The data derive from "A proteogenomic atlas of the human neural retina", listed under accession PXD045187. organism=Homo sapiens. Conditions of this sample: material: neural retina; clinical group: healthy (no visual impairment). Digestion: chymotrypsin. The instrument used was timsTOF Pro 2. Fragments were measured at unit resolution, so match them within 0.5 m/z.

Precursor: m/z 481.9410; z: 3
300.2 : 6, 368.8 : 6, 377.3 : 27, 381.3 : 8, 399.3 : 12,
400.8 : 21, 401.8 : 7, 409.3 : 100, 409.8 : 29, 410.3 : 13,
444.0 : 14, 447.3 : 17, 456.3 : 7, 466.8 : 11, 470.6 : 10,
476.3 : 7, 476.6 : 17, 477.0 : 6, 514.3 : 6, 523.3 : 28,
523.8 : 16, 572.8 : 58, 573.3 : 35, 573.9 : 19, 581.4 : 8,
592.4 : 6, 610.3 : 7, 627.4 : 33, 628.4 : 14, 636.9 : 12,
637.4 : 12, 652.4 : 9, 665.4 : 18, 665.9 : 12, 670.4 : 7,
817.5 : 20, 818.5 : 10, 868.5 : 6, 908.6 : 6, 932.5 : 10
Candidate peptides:
* NGKVIDPKRAKAM[+15.9949] 99%
Modifications: oxidation on M13; Chemical formula: C61H110N20O18S; Precursor error: -1.1 ppm; Share of listed intensity explained: 55%; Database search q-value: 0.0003; Protein: Heterogeneous nuclear ribonucleoprotein D0 (HNRNPD, Q14103); Residues: 163-175; Cleavage: one end was not made by the enzyme
Assigned peaks:
  409.3 y7++
  572.8 y10++
  627.4 b6
  523.3 y9++
  817.5 y7
  665.4 y12++
  628.4 b6 iso1
  399.3 b4
  636.9 y11++
  466.8 y8++
  818.5 y7 iso1
  932.5 y8
  381.3 b4-H2O
  610.3 b6-NH3
  476.3 prec-H2O+++
  300.2 b3
  514.3 y9-H2O++
  592.4 y5